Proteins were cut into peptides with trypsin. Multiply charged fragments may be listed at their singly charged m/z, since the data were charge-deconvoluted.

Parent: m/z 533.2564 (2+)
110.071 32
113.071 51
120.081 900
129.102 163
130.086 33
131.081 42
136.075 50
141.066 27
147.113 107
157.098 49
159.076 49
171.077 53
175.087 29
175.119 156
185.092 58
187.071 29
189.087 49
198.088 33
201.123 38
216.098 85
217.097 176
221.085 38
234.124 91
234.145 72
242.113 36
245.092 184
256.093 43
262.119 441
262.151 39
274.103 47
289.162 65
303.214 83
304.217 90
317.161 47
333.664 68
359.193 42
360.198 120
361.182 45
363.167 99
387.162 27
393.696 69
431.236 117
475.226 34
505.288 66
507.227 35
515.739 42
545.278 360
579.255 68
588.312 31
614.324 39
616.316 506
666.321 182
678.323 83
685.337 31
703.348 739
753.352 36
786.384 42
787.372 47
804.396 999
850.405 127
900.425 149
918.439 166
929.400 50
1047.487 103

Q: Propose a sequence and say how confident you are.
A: {"FNTSANAANR": "very strong"}

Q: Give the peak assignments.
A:
120.081 imm F
131.081 int(SA-CO)
141.066 int(SA-H2O)
159.076 int(SA)
171.077 int(TS-H2O)
175.119 y1
189.087 int(TS)
198.088 int(NT-H2O)
216.098 int(NT)
234.124 a2
245.092 b2-NH3
262.119 b2
289.162 y2
360.198 y3
363.167 b3
393.696 y8-H2O++
431.236 y4
545.278 y5
616.316 y6
685.337 y7-H2O
703.348 y7
786.384 y8-H2O
787.372 y8-NH3
804.396 y8
900.425 y9-H2O
918.439 y9